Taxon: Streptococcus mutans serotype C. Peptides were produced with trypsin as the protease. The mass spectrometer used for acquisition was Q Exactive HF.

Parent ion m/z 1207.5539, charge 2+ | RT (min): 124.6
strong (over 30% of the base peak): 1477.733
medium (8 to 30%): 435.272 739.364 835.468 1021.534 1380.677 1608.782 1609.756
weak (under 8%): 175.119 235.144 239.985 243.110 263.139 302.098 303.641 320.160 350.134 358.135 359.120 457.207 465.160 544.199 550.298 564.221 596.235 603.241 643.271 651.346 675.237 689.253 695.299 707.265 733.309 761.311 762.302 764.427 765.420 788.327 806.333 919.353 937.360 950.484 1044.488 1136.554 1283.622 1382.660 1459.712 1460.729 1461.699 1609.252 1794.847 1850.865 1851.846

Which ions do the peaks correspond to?
y1 +R (175.119), y3 +FI (435.272), y4 +D (550.298), y5 +T (651.346), y6 +L (764.427), y7 +A (835.468), y8 +D (950.484), y9 +A (1021.534), y10 +D (1136.554), y11 +F (1283.622), y12 +P (1380.677), y13 +P (1477.733), y13++ (739.364), y14 +M (1608.782), y17 +GGQ (1850.865), b2 +VY (263.139), b3 +G (320.160), b5 +ED (564.221), b8 +GGQ (806.333), b9 +M (937.360), y13-H2O (1459.712), y13-NH3 (1460.729), b6-H2O (603.241), b8-H2O (788.327), b9-H2O (919.353), a2 (235.144), internal-GGQ (243.110), internal-GED (302.098), internal-YGE (350.134), internal-DGGQ (358.135), internal-GEDG (359.120), internal-PPFD (457.207), internal-YGED (465.160), internal-PPFDAD (643.271)

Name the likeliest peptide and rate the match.
VYGEDGGQMPPFDADALTDFIR
Match probability: 99%
Other contenders: none